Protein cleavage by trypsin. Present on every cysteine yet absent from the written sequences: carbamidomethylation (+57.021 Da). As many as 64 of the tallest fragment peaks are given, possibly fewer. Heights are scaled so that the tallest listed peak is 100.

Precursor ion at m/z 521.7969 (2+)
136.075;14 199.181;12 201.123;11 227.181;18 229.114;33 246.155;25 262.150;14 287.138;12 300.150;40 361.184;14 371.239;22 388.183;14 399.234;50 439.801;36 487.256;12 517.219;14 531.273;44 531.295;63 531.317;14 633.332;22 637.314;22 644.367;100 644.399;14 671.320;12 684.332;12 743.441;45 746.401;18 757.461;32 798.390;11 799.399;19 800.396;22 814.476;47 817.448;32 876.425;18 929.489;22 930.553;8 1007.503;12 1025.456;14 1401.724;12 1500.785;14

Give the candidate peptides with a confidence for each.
{"IDAVIGIDAR": "almost certain"}

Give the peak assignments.
201.123 a2, 229.114 b2, 246.155 y2, 300.150 b3, 361.184 y3, 399.234 y8-NH3^2+, 531.295 y5, 644.367 y6, 743.441 y7, 814.476 y8, 929.489 y9